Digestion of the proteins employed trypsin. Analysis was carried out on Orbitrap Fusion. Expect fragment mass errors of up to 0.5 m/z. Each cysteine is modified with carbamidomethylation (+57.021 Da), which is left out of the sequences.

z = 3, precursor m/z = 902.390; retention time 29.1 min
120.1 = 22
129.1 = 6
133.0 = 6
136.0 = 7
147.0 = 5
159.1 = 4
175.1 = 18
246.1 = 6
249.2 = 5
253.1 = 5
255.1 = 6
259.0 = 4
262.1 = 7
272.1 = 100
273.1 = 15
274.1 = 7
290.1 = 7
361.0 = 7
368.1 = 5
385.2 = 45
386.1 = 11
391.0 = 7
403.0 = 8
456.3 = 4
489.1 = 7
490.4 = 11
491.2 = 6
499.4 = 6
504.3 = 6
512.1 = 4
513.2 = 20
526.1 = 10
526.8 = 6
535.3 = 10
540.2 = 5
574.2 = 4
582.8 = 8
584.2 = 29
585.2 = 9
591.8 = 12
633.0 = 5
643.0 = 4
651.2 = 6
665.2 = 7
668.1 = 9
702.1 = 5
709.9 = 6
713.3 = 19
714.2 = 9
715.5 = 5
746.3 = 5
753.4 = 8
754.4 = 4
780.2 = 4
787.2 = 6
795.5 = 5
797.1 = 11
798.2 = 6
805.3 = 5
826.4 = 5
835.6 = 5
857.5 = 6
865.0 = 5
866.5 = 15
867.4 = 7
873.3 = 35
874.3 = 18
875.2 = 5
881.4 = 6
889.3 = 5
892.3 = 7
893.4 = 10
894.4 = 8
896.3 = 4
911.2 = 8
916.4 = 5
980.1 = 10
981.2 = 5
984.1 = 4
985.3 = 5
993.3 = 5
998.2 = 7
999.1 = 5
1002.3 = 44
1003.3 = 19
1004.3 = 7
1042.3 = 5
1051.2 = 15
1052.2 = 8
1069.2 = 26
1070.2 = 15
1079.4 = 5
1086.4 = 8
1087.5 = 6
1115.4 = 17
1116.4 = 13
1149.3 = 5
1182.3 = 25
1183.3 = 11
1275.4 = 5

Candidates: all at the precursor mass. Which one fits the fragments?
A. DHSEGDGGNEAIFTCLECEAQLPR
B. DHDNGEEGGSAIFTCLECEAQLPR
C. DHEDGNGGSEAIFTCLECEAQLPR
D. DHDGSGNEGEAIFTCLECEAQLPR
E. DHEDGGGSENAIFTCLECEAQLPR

B
For the b and y ions, the match counts are 24 for A, 26 for B, 23 for C, 23 for D and 24 for E.

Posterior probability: 0.99
Ions assigned:
272.1  y2
385.2  y3
1002.3  y8
873.3  y7
584.2  y5
1069.2  b11
1182.3  b12
120.1  F immonium
513.2  y4
713.3  y6
1003.3  y8 13C
874.3  y7 13C
175.1  y1
1115.4  y9
1070.2  b11 13C
1051.2  b11-H2O
1116.4  y9 13C
591.8  b12 2+
1183.3  b12 13C
386.1  y3 13C
797.1  b7
535.3  b11 2+
714.2  y6 13C
585.2  y5 13C
668.1  b6
753.4  y12-H2O 2+
911.2  b9
998.2  b10
665.2  b13 2+
798.2  b7 13C
253.1  b2
999.1  b10 13C
1275.4  y10
985.3  y8-NH3